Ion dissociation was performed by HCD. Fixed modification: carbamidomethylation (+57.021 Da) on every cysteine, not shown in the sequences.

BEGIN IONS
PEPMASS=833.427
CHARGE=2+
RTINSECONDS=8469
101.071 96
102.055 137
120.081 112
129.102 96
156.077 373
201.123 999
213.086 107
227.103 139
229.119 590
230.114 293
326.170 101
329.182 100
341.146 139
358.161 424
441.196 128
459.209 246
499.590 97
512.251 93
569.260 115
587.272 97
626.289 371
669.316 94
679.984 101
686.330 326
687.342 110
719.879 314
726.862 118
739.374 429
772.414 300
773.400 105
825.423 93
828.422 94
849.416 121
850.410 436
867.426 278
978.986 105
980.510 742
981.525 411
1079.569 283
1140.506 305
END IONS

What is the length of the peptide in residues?
Peptide length = 14 residues.

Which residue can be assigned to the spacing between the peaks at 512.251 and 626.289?
Taking the difference yields 114.038, in agreement with asparagine (N), residue mass 114.043.

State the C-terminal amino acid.
H, that is, histidine.

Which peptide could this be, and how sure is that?
DLETQVIQLNEQVH (confidence 0.99)

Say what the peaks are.
101.07: imm Q, 102.06: imm E, 156.08: y1+, 201.12: a2+, 229.12: b2+, 230.11: TQ internal, 329.18: TQV internal, 358.16: b3+, 441.20: b4-H2O+, 459.21: b4+, 512.25: y4+, 569.26: b5-H2O+, 587.27: b5+, 626.29: y5+, 669.32: b6-NH3+, 686.33: b6+, 739.37: y6+, 849.42: y7-H2O+, 850.41: y7-NH3+, 867.43: y7+, 980.51: y8+, 1079.57: y9+

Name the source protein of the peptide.
Microtubule-associated protein RP/EB family member 2 (MAPRE2, Q15555), residues 239 to 252.